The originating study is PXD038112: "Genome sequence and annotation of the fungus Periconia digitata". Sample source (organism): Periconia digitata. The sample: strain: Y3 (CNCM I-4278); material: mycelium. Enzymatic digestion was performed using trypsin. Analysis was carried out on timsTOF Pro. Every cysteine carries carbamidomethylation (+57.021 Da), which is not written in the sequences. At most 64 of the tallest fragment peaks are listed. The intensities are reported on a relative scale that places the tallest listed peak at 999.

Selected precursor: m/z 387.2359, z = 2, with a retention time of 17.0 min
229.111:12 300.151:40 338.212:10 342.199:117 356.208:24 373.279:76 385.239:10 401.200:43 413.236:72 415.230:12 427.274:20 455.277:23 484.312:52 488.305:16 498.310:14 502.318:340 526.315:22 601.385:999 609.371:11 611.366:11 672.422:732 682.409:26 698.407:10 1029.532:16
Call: TAVELIK - 95%
PTMs: none
Chemical formula: C35H64N8O11
Theoretical neutral mass: 772.4695 Da
Precursor error: -15.8 ppm
Explained intensity: 91%
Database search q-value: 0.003
From protein: Cytochrome b-c1 complex subunit 2, mitochondrial (PDIGIT_LOCUS4020, A0A9W4U9T1)
Location: 355-361
Taxon: Periconia digitata
Order not shown by the fragments: L5-K7
Ion assignments: {"int(AVE)": 300.151, "int(VEL)": 342.199, "y3": 373.279, "b4": 401.200, "int(AVEL)": 413.236, "y4-H2O": 484.312, "y4": 502.318, "y5": 601.385, "y6": 672.422}